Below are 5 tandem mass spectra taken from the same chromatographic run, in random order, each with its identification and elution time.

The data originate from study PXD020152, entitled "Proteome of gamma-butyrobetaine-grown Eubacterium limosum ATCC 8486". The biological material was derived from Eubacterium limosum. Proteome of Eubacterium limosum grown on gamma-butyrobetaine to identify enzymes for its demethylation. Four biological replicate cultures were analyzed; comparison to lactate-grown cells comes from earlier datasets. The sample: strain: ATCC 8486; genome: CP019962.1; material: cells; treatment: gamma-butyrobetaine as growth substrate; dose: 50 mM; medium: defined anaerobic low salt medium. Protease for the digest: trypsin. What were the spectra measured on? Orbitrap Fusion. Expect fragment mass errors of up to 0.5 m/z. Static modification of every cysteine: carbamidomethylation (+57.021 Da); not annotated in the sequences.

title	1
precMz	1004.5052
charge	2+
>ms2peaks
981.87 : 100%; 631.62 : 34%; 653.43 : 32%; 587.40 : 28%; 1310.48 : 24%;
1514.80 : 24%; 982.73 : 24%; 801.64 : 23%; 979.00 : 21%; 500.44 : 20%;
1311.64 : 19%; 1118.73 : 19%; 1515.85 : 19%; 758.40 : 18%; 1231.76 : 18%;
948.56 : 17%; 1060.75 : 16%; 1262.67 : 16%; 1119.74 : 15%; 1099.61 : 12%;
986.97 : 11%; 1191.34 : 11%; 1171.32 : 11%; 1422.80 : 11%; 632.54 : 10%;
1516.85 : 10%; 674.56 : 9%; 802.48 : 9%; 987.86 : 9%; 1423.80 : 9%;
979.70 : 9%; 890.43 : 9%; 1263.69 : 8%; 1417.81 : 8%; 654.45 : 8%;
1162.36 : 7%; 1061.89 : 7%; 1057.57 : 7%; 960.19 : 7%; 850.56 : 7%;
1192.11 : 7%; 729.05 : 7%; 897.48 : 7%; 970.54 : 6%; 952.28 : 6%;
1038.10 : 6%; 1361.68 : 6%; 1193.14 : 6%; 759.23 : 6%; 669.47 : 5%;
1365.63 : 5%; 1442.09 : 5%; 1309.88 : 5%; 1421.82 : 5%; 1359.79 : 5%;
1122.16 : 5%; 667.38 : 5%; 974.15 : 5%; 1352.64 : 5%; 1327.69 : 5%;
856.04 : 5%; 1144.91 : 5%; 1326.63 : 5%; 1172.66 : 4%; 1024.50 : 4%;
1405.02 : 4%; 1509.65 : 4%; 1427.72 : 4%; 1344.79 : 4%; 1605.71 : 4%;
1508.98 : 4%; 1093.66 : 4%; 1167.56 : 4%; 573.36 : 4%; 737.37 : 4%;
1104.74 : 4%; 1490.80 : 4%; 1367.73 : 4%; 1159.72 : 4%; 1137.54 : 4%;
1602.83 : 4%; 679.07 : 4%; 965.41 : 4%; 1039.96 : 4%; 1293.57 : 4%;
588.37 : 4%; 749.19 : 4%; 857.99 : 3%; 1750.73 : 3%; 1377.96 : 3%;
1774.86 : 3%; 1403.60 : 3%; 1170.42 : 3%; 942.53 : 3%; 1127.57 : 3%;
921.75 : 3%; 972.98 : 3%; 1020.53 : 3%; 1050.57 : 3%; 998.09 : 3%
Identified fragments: 587.40 = y_5, 1514.80 = y_14, 801.64 = y_7 or y_15^2+, 500.44 = y_4, 1118.73 = y_10, 1515.85 = y_14 iso1, 1231.76 = y_11, 948.56 = y_8, 1060.75 = b_11, 1119.74 = y_10 iso1, 890.43 = b_9, 1417.81 = y_13, 1061.89 = b_11 iso1, 669.47 = y_6-NH3, 1421.82 = b_14, 1508.98 = b_15, 573.36 = b_6-H2O, 1490.80 = b_15-H2O, 588.37 = y_5 iso1
Top candidate: SGVYSPGEIGIFDVSPEVR
Assignment confidence: 99%
RT (min): 34.6

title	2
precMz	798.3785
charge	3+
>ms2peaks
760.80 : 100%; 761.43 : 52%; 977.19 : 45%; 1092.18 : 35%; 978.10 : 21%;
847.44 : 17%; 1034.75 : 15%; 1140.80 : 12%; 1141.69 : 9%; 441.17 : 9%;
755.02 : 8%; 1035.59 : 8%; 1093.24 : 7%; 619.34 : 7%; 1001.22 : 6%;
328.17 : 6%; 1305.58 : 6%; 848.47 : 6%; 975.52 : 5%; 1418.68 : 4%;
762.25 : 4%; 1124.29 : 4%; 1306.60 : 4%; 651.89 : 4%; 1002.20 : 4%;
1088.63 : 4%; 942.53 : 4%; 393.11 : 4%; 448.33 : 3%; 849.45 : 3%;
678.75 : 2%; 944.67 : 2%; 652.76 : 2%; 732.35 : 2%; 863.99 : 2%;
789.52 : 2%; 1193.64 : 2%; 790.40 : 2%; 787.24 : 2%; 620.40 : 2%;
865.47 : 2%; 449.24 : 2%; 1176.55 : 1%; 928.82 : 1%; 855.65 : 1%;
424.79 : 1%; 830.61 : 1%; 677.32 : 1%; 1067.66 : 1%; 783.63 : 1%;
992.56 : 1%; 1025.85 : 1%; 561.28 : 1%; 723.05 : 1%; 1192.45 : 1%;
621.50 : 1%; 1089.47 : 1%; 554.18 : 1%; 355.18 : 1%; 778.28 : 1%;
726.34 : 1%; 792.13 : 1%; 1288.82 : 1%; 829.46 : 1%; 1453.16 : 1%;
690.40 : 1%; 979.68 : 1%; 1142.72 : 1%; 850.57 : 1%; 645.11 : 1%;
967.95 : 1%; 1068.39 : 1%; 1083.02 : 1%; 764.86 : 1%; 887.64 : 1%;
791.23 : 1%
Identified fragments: 760.80 = y_19^3+, 977.19 = y_16^2+, 1092.18 = y_18^2+, 847.44 = y_7, 1034.75 = y_17^2+, 1140.80 = y_19^2+, 441.17 = b_4, 619.34 = y_15^3+, 1001.22 = b_17^2+, 1305.58 = b_11, 848.47 = y_7 iso1, 975.52 = y_8, 1418.68 = b_12, 1124.29 = b_19^2+, 1306.60 = b_11 iso1, 651.89 = y_16^3+, 1088.63 = y_9, 942.53 = b_8, 393.11 = y_3, 732.35 = y_6-H2O, 863.99 = y_14^2+, 1176.55 = b_10, 1089.47 = y_9 iso1
Top candidate: IPDDPEQFYAEIKPELDMDK
Assignment confidence: 99%
RT (min): 34.6

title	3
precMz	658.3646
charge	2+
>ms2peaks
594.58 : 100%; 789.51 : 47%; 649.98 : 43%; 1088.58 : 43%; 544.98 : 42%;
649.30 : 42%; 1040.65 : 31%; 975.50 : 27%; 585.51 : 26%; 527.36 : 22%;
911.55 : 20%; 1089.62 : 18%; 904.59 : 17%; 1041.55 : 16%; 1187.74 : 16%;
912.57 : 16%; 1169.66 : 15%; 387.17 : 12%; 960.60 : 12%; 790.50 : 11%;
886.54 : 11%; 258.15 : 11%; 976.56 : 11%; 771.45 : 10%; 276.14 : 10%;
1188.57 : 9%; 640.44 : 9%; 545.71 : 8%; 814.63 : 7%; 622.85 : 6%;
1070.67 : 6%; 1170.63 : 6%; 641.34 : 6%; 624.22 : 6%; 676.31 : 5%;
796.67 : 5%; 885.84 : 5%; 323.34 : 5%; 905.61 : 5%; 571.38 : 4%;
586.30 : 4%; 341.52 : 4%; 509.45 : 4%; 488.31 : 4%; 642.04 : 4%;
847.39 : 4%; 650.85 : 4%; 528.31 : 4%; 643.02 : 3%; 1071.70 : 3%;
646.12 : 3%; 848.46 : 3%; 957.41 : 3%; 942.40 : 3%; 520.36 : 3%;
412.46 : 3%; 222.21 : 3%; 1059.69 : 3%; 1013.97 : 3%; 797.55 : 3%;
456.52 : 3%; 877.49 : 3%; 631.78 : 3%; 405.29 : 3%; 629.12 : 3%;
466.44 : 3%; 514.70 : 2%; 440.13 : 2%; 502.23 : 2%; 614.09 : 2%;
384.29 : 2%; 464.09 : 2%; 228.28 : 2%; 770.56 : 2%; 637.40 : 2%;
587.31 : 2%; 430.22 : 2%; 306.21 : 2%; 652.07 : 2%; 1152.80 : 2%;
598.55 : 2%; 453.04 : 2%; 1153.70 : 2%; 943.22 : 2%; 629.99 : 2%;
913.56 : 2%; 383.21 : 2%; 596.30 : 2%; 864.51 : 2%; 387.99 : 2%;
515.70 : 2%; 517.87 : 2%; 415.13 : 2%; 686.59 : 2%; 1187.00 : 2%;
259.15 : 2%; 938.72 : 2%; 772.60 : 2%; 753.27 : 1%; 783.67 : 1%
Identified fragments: 594.58 = y_10^2+, 789.51 = y_6, 1088.58 = y_9, 544.98 = y_9^2+, 649.30 = p-H2O^2+, 1040.65 = b_9, 975.50 = y_8, 585.51 = b_10^2+ or y_10-H2O^2+, 527.36 = b_5, 911.55 = b_8, 1089.62 = y_9 iso1, 904.59 = y_7, 1041.55 = b_9 iso1, 1187.74 = y_10, 1169.66 = b_10, 387.17 = y_3-H2O, 790.50 = y_6 iso1, 886.54 = y_7-H2O, 258.15 = y_2-H2O, 976.56 = y_8 iso1, 771.45 = y_6-H2O, 276.14 = y_2, 1188.57 = y_10 iso1, 640.44 = b_6, 1070.67 = y_9-H2O, 676.31 = y_5, 796.67 = b_7, 323.34 = b_3-H2O, 905.61 = y_7 iso1, 488.31 = y_8^2+, 528.31 = b_5 iso1, 1071.70 = y_9-H2O iso1, 957.41 = y_8-H2O, 520.36 = y_4, 412.46 = b_4, 797.55 = b_7 iso1, 405.29 = y_3, 502.23 = y_4-H2O, 384.29 = a_4, 228.28 = b_2, 387.99 = y_3-H2O iso1, 772.60 = y_6-H2O iso1
Top candidate: KVLADIRDEEK
Assignment confidence: 99%
RT (min): 21.2

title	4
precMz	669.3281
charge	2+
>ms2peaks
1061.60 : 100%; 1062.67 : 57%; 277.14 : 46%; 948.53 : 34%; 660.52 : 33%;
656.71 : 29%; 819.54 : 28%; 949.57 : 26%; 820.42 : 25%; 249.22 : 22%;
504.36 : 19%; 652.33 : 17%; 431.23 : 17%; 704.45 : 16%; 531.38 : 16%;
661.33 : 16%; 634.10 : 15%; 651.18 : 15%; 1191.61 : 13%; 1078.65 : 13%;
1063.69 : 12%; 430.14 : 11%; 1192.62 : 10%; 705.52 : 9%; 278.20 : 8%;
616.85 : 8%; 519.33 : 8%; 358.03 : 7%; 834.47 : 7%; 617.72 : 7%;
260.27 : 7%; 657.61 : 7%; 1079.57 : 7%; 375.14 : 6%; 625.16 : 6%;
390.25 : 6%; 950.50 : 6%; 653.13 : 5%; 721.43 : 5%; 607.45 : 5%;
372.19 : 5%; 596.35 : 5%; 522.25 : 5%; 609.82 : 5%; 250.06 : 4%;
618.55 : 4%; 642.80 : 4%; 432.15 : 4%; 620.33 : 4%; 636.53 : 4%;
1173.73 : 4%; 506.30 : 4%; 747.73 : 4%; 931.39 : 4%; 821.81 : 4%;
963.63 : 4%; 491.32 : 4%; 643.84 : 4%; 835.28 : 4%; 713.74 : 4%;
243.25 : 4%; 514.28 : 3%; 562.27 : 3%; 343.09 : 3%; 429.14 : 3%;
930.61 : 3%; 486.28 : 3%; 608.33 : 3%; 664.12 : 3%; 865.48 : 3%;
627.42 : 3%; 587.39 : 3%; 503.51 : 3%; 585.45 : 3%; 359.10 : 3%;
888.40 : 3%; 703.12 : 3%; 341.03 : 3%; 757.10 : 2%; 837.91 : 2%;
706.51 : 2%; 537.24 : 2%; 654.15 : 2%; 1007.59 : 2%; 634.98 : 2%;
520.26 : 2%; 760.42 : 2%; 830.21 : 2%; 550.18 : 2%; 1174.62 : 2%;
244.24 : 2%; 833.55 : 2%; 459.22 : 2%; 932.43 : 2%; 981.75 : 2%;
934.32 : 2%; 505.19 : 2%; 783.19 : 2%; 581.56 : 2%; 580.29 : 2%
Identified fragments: 1061.60 = y_9, 1062.67 = y_9 iso1, 277.14 = b_2, 948.53 = y_8, 660.52 = p-H2O^2+, 819.54 = y_7, 949.57 = y_8 iso1, 249.22 = a_2, 504.36 = y_4, 704.45 = y_6, 531.38 = y_9^2+, 1191.61 = b_10, 1078.65 = b_9, 1192.62 = b_10 iso1, 705.52 = y_6 iso1, 519.33 = b_4, 834.47 = b_7, 260.27 = y_2, 1079.57 = b_9 iso1, 390.25 = b_3, 721.43 = b_6, 372.19 = b_3-H2O, 963.63 = b_8, 491.32 = a_4, 835.28 = b_7 iso1, 243.25 = y_2-NH3, 486.28 = y_4-H2O, 520.26 = b_4 iso1, 505.19 = y_4 iso1
Top candidate: FELEDSIEDIK
Assignment confidence: 99%
RT (min): 31.3

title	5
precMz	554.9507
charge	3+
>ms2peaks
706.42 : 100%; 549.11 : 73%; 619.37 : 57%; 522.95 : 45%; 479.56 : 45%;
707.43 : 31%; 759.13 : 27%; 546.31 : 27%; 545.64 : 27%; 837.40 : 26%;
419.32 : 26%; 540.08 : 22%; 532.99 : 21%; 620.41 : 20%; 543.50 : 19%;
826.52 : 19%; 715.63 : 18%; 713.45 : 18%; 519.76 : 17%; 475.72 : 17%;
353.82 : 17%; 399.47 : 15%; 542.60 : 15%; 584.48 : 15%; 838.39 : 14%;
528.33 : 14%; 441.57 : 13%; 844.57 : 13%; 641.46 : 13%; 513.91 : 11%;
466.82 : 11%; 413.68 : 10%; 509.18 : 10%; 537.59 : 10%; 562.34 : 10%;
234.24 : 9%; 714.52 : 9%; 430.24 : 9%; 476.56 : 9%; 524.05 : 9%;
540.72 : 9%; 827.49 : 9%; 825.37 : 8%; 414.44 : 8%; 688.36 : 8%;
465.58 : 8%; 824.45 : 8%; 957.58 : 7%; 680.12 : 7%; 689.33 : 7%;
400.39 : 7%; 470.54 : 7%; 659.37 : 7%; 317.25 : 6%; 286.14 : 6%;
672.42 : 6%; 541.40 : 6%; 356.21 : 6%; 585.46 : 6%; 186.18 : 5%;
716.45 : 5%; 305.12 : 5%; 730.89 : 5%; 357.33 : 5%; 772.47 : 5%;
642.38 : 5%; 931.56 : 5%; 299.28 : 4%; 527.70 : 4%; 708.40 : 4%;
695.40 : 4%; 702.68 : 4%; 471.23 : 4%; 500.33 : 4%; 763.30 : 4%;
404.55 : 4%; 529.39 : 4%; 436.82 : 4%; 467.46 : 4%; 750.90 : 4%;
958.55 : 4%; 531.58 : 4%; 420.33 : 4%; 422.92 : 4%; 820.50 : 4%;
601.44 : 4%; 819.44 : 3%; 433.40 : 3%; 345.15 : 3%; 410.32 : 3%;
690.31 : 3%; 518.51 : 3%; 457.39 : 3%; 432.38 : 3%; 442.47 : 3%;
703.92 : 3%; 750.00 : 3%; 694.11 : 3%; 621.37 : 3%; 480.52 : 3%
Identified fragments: 706.42 = y_7, 549.11 = p-H2O^3+, 619.37 = y_6, 522.95 = b_10^2+, 479.56 = b_9^2+, 707.43 = y_7 iso1, 759.13 = b_15^2+, 837.40 = y_8, 419.32 = y_8^2+, 620.41 = y_6 iso1, 826.52 = b_8, 715.63 = b_14^2+, 713.45 = b_7, 475.72 = y_9^2+, 353.82 = y_7^2+, 584.48 = b_6, 838.39 = y_8 iso1, 513.91 = b_10-H2O^2+, 413.68 = b_8^2+, 562.34 = y_5, 234.24 = y_2, 714.52 = b_7 iso1, 827.49 = b_8 iso1, 688.36 = y_7-H2O, 957.58 = b_9, 585.46 = b_6 iso1, 186.18 = b_2, 695.40 = b_7-H2O, 471.23 = b_5, 958.55 = b_9 iso1, 433.40 = y_4
Top candidate: GKDGLIEIMSGEQASK
Assignment confidence: 99%
RT (min): 28.0